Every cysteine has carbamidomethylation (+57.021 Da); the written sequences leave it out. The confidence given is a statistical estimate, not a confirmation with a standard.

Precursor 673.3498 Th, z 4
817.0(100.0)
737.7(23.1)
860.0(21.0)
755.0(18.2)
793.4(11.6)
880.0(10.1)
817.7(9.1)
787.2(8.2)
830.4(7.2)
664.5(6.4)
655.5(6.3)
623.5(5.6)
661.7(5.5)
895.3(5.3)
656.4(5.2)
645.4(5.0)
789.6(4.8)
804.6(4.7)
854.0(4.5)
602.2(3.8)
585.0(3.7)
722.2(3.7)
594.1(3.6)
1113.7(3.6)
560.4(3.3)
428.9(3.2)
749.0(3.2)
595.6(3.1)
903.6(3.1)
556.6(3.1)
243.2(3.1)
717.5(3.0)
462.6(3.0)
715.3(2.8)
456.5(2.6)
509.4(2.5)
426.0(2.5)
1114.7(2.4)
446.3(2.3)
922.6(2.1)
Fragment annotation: y10²⁺ = 623.5; y12²⁺ = 737.7; y13²⁺ = 787.2; y14²⁺ = 830.4; y19³⁺ = 755.0; y20³⁺ = 793.4; y21³⁺ = 817.0; y22³⁺ = 860.0; b2 = 243.2
Interpretation: IEADLRGFESVIDYLLHSQEVTR
Reliability: 99%
Next best: n/a
Mods: none; Theoretical neutral mass: 2689.3711 Da; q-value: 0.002; Precursor neutral mass: 2689.370 Da; Residues the ladder does not order: L5-E9, I12-D13, Y14-R23

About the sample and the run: Biological source: Staphylococcus aureus subsp. aureus str. Newman. Sample details: strain: Newman; material: cells; medium: chemically defined medium without methionine; treatment: methionine addition after methionine deprivation; dose: 10 mM methionine. Protease for the digest: trypsin. MS2 resolution: low (0.5 m/z tolerance).